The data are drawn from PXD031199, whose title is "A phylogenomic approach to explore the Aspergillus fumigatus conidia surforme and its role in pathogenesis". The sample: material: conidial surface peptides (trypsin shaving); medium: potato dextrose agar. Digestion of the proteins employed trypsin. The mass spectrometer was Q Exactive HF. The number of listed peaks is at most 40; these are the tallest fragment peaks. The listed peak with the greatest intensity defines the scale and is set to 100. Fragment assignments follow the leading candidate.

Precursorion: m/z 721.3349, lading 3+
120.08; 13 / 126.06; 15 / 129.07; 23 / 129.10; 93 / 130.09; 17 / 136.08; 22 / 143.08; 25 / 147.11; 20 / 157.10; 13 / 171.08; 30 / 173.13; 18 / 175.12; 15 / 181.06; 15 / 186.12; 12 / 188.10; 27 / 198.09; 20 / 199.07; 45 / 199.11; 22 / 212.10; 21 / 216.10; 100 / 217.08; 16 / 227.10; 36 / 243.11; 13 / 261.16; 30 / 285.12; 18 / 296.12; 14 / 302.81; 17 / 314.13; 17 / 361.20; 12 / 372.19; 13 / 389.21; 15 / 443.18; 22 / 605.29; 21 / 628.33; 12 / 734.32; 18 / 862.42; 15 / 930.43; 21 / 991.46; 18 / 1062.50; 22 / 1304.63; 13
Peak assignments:
216.10  b2
129.10  y1-H2O
199.07  b2-NH3
227.10  int(PE)
261.16  y3
188.10  a2
443.18  int(PESE)
199.11  int(PE-CO)
1062.50  y10
605.29  y6
930.43  y17^2+
147.11  y1
198.09  b2-H2O
285.12  b3-H2O
734.32  y7
991.46  y9
314.13  int(SPE)
130.09  y1-NH3
217.08  int(ES)
389.21  y4
862.42  y8
296.12  int(SPE-H2O)
1304.63  y12
372.19  y4-NH3
243.11  int(NQ)
186.12  y2-H2O
Candidates, best first: {"NTSPESEINQAEKESEQGGK": "99%"}
Modified residues: none
Elemental formula: C86H140N26O39
Matched intensity: 73%
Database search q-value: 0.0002
Measured neutral mass: 2160.983 Da
Residues whose order the peaks leave open: N1-T2, P4-I8, N9-Q10, S15-E16